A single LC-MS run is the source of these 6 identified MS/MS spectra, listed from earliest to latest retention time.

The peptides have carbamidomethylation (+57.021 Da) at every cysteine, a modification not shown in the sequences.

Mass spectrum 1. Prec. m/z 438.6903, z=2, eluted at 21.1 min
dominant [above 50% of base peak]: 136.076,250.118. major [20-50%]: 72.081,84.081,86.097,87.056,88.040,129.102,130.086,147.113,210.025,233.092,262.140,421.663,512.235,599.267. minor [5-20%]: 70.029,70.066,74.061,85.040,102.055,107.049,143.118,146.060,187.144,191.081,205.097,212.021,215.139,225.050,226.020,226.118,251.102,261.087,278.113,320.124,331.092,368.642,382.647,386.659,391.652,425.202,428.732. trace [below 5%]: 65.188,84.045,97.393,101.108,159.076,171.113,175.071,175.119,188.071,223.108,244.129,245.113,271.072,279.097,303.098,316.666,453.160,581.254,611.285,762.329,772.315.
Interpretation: NYSSYDK
Match probability: 0.99
Not ruled out: nothing close
Precursor mass error: -0.1 ppm
Residues the ladder does not order: none
Assignments: y1 +K 147.113, y2 +D 262.140, y3 +Y 425.202, y4 +S 512.235, y5 +S 599.267, y6 +Y 762.329, b2 +NY 278.113, y1-H2O 129.102, y1-NH3 130.086, y2-H2O 244.129, y2-NH3 245.113, y5-H2O 581.254, b2-NH3 261.087, a1 87.056, a2 250.118, internal SS 175.071, internal YS-CO 223.108, internal YS-H2O 233.092, internal YS 251.102, internal YD 279.097, internal SSYD 453.160, Imm-K-NH3 84.081, Imm-D 88.040, Imm-K 101.108, Imm-Y 136.076

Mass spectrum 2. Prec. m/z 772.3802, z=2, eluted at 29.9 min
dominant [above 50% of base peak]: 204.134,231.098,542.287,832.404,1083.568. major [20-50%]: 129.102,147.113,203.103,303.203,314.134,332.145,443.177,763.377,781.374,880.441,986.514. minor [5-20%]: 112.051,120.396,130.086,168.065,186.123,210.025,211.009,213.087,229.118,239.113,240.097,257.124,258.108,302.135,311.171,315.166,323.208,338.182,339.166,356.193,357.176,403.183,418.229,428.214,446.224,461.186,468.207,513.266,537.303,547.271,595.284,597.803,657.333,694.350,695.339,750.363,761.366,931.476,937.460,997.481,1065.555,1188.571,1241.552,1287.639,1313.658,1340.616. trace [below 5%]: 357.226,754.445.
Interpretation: TETEPPKVDEDVGK
Match probability: 0.99
Not ruled out: nothing close
Precursor mass error: +2.9 ppm
Residues the ladder does not order: T1-E2, P6-K7, V8-D9
Assignments: y1 +K 147.113, y2 +G 204.134, y3 +V 303.203, y4 +D 418.229, y5 +E 547.271, y7 +VD 761.366, y9 +PK 986.514, y10 +P 1083.568, y10 2+ 542.287, y12 +TE 1313.658, y12 2+ 657.333, b2 +TE 231.098, b3 +T 332.145, b4 +E 461.186, b9 997.481, b11 +ED 1241.552, b12 +V 1340.616, y1-H2O 129.102, y1-NH3 130.086, y2-H2O 186.123, y10-H2O 1065.555, y11-H2O 2+ 597.803, b2-H2O 213.087, b3-H2O 314.134, b4-H2O 443.177, a2 203.103, prec-H2O 2+ 763.377, internal PPK 323.208, internal PPKVD 537.303

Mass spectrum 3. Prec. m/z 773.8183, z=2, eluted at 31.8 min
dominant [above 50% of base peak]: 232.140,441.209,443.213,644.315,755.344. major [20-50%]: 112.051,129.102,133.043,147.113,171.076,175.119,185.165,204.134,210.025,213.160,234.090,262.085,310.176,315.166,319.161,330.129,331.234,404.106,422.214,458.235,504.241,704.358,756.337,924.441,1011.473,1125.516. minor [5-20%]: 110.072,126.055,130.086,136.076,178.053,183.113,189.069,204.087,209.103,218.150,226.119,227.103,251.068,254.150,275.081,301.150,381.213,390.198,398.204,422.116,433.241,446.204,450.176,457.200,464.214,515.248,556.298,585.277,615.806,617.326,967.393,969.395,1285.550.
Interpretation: CTCNSGYSLNADGK
Match probability: 0.99
Not ruled out: nothing close
Precursor mass error: +2.1 ppm
Residues the ladder does not order: C1-T2, G6-Y7
Assignments: y1 +K 147.113, y2 +G 204.134, y3 +D 319.161, y4 +A 390.198, y5 +N 504.241, y6 +L 617.326, y7 +S 704.358, y9 +GY 924.441, y10 +S 1011.473, y11 +N 1125.516, y12 +C 1285.550, b2 +CT 262.085, b3 +C 422.116, y1-H2O 129.102, y1-NH3 130.086, y3-H2O 301.150, b3-H2O 404.106, a1 133.043, a2 234.090, internal SLN 315.166, Imm-Y 136.076

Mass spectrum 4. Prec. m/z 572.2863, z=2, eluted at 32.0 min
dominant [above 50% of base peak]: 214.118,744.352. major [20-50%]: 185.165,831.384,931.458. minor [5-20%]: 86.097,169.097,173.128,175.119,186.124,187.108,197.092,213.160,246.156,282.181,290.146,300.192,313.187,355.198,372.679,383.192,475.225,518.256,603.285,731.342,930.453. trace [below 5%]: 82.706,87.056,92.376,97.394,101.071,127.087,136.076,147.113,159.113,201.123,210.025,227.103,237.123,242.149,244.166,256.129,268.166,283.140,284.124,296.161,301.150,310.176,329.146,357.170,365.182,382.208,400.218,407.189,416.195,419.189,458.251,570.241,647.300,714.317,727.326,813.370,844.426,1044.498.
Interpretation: VNVSPEVEDR
Match probability: 0.99
Not ruled out: nothing close
Precursor mass error: +1.1 ppm
Residues the ladder does not order: none
Assignments: y1 +R 175.119, y2 +D 290.146, y3 +E 419.189, y4 +V 518.256, y5 +E 647.300, y6 +P 744.352, y6 2+ 372.679, y7 +S 831.384, y7 2+ 416.195, y8 +V 930.453, y9 +N 1044.498, b2 +VN 214.118, b3 +V 313.187, b4 +S 400.218, y6-NH3 727.326, y7-H2O 813.370, y7-H2O 2+ 407.189, b2-NH3 197.092, b3-NH3 296.161, b4-H2O 382.208, b4-NH3 383.192, a2 186.124, internal VS-CO 159.113, internal VS-H2O 169.097, internal VS 187.108, internal PE 227.103, internal NVS-H2O 283.140, internal NVS 301.150, internal PEVED 570.241, Imm-N 87.056

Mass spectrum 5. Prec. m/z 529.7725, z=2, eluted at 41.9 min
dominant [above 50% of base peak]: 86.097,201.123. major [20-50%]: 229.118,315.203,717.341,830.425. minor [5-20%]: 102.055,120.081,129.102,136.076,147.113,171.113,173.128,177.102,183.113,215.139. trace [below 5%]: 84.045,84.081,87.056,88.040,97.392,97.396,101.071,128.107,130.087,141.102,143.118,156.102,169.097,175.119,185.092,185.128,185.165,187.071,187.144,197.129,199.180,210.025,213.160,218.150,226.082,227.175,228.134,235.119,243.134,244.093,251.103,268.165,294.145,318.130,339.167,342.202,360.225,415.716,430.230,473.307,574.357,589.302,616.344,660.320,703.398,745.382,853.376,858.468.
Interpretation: DILGETDPAK
Match probability: 0.99
Not ruled out: nothing close
Precursor mass error: +1.2 ppm
Residues the ladder does not order: D1-I2, E5-T6
Assignments: y1 +K 147.113, y2 +A 218.150, y3 +P 315.203, y4 +D 430.230, y6 +ET 660.320, y7 +G 717.341, y8 +L 830.425, y8 2+ 415.716, b2 +DI 229.118, b3 +L 342.202, y1-H2O 129.102, y1-NH3 130.087, a1 88.040, a2 201.123, internal PA-CO 141.102, internal LG-CO 143.118, internal PA 169.097, internal LG 171.113, internal GE 187.071, internal IL-CO 199.180, internal IL 227.175, Imm-E-H2O 84.045, Imm-K-NH3 84.081, Imm-L/I 86.097, Imm-E 102.055

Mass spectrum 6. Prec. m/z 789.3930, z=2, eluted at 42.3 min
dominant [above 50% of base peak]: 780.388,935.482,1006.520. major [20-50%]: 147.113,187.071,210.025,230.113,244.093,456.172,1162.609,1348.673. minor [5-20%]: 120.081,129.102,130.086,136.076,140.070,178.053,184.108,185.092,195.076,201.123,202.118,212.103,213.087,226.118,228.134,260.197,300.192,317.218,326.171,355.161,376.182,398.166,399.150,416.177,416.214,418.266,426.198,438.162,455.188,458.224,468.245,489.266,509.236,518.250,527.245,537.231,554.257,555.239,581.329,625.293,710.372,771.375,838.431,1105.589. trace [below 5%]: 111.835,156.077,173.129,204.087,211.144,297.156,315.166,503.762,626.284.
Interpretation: QTGEGVAPQEYTGIK
Match probability: 0.99
Not ruled out: nothing close
Precursor mass error: -1.2 ppm
Residues the ladder does not order: Q1-T2, G3-E4
Assignments: y1 +K 147.113, y2 +I 260.197, y3 +G 317.218, y4 +T 418.266, y5 +Y 581.329, y6 +E 710.372, y7 +Q 838.431, y8 +P 935.482, y8 2+ 468.245, y9 +A 1006.520, y9 2+ 503.762, y10 +V 1105.589, y11 +G 1162.609, y13 +GE 1348.673, b2 +QT 230.113, b4 +GE 416.177, y1-H2O 129.102, y1-NH3 130.086, y3-NH3 300.192, b2-H2O 212.103, b2-NH3 213.087, b4-H2O 398.166, b4-NH3 399.150, b5-H2O 455.188, b5-NH3 456.172, b6-H2O 554.257, b6-NH3 555.239, b7-H2O 625.293, a2 202.118, prec-H2O 2+ 780.388, internal GE 187.071, internal PQ 226.118, internal GVA 228.134, internal GEG 244.093, internal APQ 297.156, internal PQE 355.161, internal APQE 426.198, Imm-Y 136.076

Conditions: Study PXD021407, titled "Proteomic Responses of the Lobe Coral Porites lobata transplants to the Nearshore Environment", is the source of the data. The sample originates from Porites lobata. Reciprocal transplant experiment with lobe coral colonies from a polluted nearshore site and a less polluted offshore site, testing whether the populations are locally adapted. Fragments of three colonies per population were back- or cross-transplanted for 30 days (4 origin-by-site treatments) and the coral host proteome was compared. Sample conditions: material: coral fragment; extract: host S9 post-mitochondrial protein fraction, tryptic digest. enzyme=trypsin. Fragmentation: HCD; instrument: Q Exactive.